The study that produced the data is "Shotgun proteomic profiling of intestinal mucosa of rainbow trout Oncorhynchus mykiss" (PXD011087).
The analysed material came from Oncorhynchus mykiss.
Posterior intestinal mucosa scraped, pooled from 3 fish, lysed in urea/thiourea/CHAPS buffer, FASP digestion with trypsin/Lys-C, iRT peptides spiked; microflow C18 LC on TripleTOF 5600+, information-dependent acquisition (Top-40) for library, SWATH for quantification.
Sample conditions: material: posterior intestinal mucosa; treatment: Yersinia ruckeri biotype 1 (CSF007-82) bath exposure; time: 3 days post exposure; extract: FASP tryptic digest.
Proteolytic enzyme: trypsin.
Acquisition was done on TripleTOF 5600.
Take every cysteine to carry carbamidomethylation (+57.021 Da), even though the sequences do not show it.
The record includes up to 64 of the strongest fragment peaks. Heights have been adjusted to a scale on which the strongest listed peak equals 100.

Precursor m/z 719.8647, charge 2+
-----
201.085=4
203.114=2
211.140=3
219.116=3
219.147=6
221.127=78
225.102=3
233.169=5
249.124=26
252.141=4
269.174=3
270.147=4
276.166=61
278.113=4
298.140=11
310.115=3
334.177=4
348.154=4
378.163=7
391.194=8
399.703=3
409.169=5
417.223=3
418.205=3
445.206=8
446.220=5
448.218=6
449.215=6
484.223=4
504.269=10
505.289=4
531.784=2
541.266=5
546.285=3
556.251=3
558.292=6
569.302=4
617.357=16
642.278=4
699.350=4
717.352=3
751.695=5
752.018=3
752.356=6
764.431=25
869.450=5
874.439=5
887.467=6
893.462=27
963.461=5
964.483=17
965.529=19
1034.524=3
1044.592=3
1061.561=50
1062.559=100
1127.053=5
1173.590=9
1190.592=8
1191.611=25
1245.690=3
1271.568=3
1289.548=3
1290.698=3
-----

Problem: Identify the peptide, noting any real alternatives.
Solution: TFEPAEFIIDTR
Confidence in the match: 0.99

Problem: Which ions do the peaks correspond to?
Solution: 221.127 is a2, 276.166 is y2, 1061.561 is y9, 893.462 is y7, 249.124 is b2, 764.431 is y6, 617.357 is y5, 298.140 is internal EPA, 504.269 is y4, 1173.590 is y10-NH3, 1190.592 is y10, 391.194 is y3, 445.206 is internal FEPA, 378.163 is b3, 558.292 is internal PAEFI, 201.085 is internal AE, 348.154 is internal AEF

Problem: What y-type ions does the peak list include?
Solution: y2, y3, y4, y5, y6, y7, y9 and y10.